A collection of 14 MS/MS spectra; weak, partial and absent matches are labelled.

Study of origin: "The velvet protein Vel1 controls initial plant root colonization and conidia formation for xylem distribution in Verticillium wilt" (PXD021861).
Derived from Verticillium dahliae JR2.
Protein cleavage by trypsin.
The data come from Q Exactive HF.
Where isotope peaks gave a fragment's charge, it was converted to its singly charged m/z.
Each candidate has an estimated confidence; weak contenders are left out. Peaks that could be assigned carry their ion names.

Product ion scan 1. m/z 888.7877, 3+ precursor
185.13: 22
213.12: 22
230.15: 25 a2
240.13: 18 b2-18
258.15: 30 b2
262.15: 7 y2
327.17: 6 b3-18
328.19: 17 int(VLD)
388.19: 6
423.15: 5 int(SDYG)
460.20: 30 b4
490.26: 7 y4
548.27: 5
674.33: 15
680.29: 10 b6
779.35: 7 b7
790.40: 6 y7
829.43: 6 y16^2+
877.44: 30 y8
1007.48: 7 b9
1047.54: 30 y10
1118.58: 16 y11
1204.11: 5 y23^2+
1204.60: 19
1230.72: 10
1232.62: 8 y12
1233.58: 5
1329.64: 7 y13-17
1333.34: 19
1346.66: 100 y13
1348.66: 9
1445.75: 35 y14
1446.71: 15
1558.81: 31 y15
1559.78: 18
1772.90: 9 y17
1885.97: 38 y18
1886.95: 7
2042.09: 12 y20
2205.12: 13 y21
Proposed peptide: (+57.02)-VTSDYGVLDVLVNNAGISGKDEVSR
Match confidence: favoured
Lower-ranked matches: n/a

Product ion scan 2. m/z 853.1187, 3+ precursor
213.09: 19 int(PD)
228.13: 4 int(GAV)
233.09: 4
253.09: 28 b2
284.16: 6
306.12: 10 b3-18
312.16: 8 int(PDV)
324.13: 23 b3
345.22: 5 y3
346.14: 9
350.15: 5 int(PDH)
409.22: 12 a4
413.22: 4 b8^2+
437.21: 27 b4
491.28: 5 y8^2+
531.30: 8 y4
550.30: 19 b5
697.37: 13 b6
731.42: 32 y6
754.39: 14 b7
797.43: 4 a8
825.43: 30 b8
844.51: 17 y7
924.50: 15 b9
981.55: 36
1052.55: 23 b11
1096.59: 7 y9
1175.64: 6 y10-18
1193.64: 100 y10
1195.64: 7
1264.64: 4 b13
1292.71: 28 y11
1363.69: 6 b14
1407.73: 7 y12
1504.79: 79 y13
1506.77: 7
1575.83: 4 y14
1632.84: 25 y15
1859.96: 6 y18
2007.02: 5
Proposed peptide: HDAILFGAVGAPDVPDHISLWGLR with an M+1 precursor
Match confidence: secure
Lower-ranked matches: n/a
Calculated monoisotopic mass: 2555.3285 Da
Bonds covered: 19 of 23
Protein's organism: Verticillium dahliae
Order taken from the database: H1-D2, S19-L20, G22-R24

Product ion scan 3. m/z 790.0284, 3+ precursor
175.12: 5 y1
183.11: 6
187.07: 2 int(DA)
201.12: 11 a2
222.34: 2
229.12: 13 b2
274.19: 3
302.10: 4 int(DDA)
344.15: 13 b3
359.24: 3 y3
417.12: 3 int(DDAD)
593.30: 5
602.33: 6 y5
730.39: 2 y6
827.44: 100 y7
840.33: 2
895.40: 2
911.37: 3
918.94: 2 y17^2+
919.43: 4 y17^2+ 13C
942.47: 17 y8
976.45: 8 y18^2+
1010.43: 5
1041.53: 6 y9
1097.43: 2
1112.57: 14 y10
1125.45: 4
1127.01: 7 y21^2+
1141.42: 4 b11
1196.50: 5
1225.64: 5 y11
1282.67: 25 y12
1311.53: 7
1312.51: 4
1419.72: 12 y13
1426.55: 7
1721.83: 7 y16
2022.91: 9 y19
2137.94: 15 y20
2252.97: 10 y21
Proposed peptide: LDDADDAC(+57.02)AHGLAVDPQNEALR with an M+2 precursor
Match confidence: secure
Lower-ranked matches: n/a
Calculated monoisotopic mass: 2365.0605 Da
Bonds covered: 17 of 21
Protein's organism: Verticillium dahliae
Order taken from the database: A7-A9, N18-E19, A20-L21

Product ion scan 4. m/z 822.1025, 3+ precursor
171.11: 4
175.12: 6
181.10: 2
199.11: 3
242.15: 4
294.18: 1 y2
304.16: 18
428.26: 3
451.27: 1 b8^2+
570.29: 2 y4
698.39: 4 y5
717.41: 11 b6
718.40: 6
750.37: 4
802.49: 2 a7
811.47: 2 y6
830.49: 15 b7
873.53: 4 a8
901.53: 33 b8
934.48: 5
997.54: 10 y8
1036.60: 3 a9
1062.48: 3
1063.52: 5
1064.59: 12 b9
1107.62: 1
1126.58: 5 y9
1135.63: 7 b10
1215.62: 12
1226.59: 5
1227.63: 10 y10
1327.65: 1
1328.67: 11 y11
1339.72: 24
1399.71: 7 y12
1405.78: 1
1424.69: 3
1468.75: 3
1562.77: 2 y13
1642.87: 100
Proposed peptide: RLYIGNLAYATTEGELKEFFK with an M+1 precursor
Match confidence: secure
Lower-ranked matches: n/a
Calculated monoisotopic mass: 2462.2846 Da
Bonds covered: 12 of 20
Protein's organism: Verticillium dahliae
Order taken from the database: R1-N6, G14-E15, E18-F19, F20-K21

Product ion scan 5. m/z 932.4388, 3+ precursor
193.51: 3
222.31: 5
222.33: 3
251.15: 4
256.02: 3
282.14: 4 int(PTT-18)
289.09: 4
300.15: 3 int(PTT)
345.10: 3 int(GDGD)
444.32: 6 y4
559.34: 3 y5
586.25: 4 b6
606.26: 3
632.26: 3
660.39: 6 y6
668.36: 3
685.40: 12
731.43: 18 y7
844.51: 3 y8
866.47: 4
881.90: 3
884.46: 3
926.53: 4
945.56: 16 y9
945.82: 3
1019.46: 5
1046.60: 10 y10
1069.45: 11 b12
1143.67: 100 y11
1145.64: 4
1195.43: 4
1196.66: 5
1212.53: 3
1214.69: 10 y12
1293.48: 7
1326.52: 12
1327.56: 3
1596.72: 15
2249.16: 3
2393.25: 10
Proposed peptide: IGDGDQGPNTGGMGC(+57.02)YAPTTIATDALIK with an M+1 precursor
Match confidence: probable
Lower-ranked matches: n/a
Calculated monoisotopic mass: 2793.2949 Da
Bonds covered: 11 of 27
Protein's organism: Verticillium dahliae
Order taken from the database: I1-Q6, G7-G12, M13-Y16, A25-K28

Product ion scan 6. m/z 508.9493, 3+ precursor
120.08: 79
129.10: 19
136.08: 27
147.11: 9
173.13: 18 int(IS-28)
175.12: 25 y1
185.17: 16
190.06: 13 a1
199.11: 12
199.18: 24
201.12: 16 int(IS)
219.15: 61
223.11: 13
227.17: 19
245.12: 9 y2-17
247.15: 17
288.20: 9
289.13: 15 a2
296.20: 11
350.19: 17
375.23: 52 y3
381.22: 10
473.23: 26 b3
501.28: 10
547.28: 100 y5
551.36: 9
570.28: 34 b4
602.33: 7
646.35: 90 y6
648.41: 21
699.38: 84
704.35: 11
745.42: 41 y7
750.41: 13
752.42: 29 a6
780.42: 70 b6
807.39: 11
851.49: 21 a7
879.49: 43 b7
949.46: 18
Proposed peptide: (+57.02)-C(+57.02)VRPPIVVGDISR
Match confidence: favoured
Lower-ranked matches: n/a

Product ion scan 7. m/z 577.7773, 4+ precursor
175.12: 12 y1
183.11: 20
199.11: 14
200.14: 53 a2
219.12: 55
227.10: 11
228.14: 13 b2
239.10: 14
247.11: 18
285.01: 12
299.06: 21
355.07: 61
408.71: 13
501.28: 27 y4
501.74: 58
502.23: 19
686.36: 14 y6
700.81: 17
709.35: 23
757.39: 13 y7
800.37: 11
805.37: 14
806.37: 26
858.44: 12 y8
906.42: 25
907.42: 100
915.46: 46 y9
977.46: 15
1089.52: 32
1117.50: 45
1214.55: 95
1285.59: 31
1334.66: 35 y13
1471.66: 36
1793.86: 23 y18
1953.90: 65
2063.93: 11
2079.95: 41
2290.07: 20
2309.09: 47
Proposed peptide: NLGNNGAHGHPQGHGTAANPQTR with an M+2 precursor
Match confidence: uncertain
Lower-ranked matches: NLGNN(+0.98)GAHGHPQGHGTAANPQTR with an M+1 precursor (outside chance); NLGN(+0.98)NGAHGHPQGHGTAANPQTR with an M+1 precursor (outside chance)

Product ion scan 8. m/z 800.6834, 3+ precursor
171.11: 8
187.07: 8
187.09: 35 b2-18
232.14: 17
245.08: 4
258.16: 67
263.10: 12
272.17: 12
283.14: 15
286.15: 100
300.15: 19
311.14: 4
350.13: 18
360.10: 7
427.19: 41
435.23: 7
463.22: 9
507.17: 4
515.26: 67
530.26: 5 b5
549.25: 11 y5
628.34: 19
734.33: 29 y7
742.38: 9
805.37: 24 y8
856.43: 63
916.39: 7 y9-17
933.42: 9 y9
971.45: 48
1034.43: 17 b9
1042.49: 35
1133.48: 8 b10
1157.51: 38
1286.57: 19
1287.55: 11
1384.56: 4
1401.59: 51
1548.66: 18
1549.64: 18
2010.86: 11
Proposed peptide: FGPDLC(+57.02)QTDVFDAQAGQSADEK with an M+1 precursor
Match confidence: probable
Lower-ranked matches: n/a
Calculated monoisotopic mass: 2398.0383 Da
Bonds covered: 7 of 21
Protein's organism: Verticillium dahliae
Order taken from the database: F1-L5, C6-D9, F11-A13, G16-Q17, S18-K22

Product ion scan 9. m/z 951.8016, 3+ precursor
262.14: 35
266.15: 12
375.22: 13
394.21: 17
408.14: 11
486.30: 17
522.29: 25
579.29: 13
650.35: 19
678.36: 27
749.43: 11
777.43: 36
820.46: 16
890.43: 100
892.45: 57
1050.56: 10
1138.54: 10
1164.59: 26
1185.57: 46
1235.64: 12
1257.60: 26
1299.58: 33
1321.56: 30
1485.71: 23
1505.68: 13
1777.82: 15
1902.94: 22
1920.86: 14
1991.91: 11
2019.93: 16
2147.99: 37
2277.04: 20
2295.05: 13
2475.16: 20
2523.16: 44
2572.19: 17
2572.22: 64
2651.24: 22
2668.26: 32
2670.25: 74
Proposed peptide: no reliable match

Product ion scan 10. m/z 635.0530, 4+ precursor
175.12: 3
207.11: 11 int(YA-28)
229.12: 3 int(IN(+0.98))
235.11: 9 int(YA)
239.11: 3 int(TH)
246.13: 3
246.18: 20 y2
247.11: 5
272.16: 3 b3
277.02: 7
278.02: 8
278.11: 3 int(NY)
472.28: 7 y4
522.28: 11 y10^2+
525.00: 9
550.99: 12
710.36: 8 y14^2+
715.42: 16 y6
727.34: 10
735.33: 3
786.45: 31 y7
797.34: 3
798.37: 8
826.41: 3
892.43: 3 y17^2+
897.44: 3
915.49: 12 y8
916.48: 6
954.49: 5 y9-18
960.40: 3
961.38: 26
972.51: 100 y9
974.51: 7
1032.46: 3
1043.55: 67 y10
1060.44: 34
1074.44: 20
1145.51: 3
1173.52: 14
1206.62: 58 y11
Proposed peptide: SAIN(+0.98)ETHSNYGGVYAGEASRPEVK
Match confidence: uncertain
Lower-ranked matches: SAINETHSN(+0.98)YGGVYAGEASRPEVK (outside chance); SAINETHSNYGGVYAGEASRPEVK with an M+1 precursor (outside chance)
Protein's organism: Verticillium dahliae

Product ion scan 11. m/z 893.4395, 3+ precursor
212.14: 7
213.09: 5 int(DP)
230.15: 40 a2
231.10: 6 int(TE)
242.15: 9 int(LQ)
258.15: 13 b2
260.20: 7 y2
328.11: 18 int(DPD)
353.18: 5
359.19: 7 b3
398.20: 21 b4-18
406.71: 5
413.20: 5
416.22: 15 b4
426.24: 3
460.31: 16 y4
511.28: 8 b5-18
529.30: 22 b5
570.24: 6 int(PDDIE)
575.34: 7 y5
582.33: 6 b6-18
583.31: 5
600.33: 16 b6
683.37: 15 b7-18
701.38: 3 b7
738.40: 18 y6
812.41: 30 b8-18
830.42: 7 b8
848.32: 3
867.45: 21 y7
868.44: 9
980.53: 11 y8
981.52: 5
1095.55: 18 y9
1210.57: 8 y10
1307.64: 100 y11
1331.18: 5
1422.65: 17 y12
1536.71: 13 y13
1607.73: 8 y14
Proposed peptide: (+57.02)-SLTGLATELQANDPDDIEYDSIIK
Match confidence: favoured
Lower-ranked matches: n/a

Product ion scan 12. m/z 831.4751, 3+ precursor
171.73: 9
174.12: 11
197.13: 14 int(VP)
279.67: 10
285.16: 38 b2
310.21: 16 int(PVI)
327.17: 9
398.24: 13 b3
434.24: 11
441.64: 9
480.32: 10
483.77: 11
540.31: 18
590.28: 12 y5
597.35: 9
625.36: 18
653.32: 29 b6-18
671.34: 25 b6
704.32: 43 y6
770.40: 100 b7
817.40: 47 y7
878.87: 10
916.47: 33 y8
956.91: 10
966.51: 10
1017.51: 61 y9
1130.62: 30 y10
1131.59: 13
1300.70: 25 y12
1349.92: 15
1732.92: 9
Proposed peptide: (+57.02)-VQLDTGVPVILGILTVLNDEQAK
Match confidence: favoured
Lower-ranked matches: n/a

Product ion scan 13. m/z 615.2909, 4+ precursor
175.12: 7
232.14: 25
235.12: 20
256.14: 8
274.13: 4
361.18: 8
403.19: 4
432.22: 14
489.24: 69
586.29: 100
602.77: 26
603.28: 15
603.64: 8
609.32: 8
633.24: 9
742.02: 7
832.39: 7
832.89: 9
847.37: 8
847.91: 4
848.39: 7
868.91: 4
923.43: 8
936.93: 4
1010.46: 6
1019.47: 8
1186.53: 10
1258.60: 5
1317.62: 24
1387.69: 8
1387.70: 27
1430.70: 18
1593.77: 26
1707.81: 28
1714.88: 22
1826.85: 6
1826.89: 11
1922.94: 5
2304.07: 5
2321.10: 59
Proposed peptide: no reliable match

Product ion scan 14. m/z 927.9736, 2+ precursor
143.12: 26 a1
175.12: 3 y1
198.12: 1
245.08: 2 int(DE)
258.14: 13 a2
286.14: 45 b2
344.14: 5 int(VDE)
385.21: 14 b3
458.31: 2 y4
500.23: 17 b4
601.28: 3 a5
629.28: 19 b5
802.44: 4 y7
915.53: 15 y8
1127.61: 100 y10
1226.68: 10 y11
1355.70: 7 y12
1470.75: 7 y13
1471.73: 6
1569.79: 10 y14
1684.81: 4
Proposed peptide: (+57.02)-IDVDEVPDLSQELGIR
Match confidence: favoured
Lower-ranked matches: n/a